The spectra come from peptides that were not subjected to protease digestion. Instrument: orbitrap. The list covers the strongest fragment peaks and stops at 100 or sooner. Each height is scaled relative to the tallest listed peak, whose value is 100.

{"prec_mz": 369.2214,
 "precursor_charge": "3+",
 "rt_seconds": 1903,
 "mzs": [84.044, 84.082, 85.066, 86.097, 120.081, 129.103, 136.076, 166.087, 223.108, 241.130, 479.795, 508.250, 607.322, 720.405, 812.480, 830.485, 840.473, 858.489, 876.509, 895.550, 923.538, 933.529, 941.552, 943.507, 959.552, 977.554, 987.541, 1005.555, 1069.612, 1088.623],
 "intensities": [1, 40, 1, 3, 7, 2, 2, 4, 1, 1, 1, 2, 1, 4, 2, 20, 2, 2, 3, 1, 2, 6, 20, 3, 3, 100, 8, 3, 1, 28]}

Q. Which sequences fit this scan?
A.
  KTRLVREGF (0.99)

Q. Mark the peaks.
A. y1 (166.087); y2 (223.108); y4 (508.250); y5 (607.322); y6 (720.405); y7 (876.509); y8 (977.554); y7-18 (858.489); y8-18 (959.552); b8-17 (923.538); Imm-E-18 (84.044); Imm-K-17 (84.082); Imm-L/I (86.097); Imm-F (120.081)

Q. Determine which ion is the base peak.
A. Peak at m/z 977.554, assigned y8: the last 8 residues (TRLVREGF), charge 1+.